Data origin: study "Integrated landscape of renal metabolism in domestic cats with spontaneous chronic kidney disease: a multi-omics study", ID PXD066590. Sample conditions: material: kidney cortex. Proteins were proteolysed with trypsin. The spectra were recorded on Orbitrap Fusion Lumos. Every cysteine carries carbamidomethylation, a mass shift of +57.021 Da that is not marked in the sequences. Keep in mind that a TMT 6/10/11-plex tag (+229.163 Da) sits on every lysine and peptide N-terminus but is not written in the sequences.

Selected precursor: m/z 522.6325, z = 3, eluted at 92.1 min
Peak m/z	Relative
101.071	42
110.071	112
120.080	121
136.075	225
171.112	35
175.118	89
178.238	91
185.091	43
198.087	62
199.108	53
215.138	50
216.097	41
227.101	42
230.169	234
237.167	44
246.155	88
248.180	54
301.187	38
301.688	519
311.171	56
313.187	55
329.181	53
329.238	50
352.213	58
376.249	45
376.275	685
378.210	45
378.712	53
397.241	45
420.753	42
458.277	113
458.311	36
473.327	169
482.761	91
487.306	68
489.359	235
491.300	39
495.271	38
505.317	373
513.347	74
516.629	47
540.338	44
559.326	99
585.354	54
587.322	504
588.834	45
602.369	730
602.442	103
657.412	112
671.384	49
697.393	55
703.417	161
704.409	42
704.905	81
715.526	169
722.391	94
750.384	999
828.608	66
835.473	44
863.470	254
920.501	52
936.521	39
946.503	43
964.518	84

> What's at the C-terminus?
It is lysine (K).

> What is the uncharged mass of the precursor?
Taking the proton mass 1.00728 off the m/z and then multiplying by 3 gives 1564.876 Da.

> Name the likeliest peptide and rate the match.
VEEYITPEK (almost certain, 99%)

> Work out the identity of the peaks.
imm. Y 136.075
internal TP-CO 171.112
internal TP 199.108
internal IT 215.138
internal PE 227.101
whole tag 230.169
y(3)++ 301.688
b(1) 329.238
y(4)++ 352.213
y(1) 376.275
b(2) 458.277
y(2)-H2O 487.306
y(2) 505.317
prec-H2O+++ 516.629
a(3) 559.326
b(3) 587.322
y(3) 602.369
y(4) 703.417
a(4) 722.391
b(4) 750.384
a(5) 835.473
b(5) 863.470
a(6) 936.521
b(6)-H2O 946.503
b(6) 964.518

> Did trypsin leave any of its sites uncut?
No site was missed.

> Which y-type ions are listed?
y1, y2, y3 and y4.

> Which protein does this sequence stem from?
Lipoyl synthase, mitochondrial (LIAS, A0ABI7YHY5), residues 319 to 327.

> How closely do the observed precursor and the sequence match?
From the calculated m/z, 522.6324, an error of +0.2 ppm follows.